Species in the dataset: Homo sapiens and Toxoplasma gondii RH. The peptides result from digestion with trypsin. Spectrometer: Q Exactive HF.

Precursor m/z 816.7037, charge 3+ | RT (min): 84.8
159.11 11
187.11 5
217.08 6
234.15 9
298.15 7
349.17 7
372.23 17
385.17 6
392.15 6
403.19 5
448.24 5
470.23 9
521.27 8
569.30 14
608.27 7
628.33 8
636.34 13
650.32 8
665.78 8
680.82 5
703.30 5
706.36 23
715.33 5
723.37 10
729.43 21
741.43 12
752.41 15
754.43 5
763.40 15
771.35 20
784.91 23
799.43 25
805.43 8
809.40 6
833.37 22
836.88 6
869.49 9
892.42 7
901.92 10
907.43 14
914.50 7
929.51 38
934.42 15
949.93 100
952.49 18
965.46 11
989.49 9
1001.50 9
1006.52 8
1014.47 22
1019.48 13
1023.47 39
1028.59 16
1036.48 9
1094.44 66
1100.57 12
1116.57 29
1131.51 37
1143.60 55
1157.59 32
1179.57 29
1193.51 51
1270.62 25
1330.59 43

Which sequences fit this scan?
SVSEFPEKDVHVC(+57.02)YYC(+57.02)VDSK [0.99]

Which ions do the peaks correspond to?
[(159.11, "a2"), (187.11, "b2"), (234.15, "y2"), (349.17, "y3"), (385.17, "b4-H2O"), (403.19, "b4"), (448.24, "y4"), (470.23, "int(PEKD)"), (569.30, "int(PEKDV)"), (608.27, "y5"), (665.78, "y10++"), (706.36, "int(PEKDVH)"), (715.33, "y11++"), (771.35, "y6"), (836.88, "y13++"), (934.42, "y7"), (949.93, "y15++"), (1014.47, "y16-H2O++"), (1019.48, "b9"), (1023.47, "y16++"), (1094.44, "y8"), (1131.51, "y18++"), (1193.51, "y9"), (1330.59, "y10")]